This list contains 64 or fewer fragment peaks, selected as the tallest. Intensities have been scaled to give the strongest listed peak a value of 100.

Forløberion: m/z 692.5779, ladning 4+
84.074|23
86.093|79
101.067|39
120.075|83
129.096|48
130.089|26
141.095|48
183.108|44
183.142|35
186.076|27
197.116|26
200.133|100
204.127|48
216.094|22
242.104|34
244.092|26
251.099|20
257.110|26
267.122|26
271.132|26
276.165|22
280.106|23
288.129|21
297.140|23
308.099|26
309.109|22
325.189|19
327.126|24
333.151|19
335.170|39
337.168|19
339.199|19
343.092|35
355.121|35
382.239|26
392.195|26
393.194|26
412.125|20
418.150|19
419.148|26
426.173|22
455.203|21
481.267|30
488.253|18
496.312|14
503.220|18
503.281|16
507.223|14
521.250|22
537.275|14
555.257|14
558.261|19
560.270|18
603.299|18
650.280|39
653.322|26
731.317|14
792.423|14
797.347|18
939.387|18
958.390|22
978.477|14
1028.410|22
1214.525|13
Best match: NIPIAGAAGDQQSALFGQAC[Carbamidomethyl]FEEGMGK
Confidence: possible
Precursor neutral mass: 2766.282 Da
What each peak is:
b3: 325.189
y3: 335.170
y4: 392.195
y5-H2O: 503.220
y6: 650.280
y7: 797.347
y9: 1028.410

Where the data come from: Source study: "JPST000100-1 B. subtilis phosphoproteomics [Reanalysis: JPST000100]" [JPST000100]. The biological source of the sample is Bacillus subtilis. Conditions of this sample: extract: phosphopeptide enrichment. Protein cleavage by trypsin. The instrument used was TripleTOF 5600.